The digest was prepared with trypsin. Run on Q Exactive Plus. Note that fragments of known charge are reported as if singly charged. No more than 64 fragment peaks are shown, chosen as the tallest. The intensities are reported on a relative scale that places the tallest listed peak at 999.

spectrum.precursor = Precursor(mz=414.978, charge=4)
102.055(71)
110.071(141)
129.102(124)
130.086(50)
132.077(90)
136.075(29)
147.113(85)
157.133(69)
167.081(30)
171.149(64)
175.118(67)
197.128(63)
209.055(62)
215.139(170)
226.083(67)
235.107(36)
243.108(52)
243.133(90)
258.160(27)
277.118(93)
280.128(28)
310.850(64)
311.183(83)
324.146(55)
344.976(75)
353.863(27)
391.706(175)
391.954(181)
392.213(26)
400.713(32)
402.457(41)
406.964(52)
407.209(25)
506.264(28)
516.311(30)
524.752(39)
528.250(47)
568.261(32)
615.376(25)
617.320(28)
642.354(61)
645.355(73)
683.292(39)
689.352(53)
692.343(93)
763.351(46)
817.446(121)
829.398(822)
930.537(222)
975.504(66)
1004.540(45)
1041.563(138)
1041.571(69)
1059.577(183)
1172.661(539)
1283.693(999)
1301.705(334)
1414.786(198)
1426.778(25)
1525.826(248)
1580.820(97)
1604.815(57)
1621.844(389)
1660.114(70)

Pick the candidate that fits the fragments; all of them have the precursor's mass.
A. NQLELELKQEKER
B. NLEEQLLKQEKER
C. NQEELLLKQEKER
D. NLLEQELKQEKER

A. Matched b and y ions stand at 11 for A, 5 for B, 7 for C and 7 for D.

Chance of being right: 99%
Peaks accounted for: 102.055 immonium E; 175.118 y1; 215.139 internal LE-CO; 226.083 b2-NH3; 243.108 b2; 243.133 internal LE; 310.850 y7 3+; 353.863 y8 3+; 400.713 y6-NH3 2+; 642.354 y10-H2O 2+; 689.352 y5; 817.446 y6; 930.537 y7; 1041.571 y8-H2O; 1059.577 y8; 1172.661 y9; 1283.693 y10-H2O; 1301.705 y10; 1414.786 y11; 1525.826 y12-NH3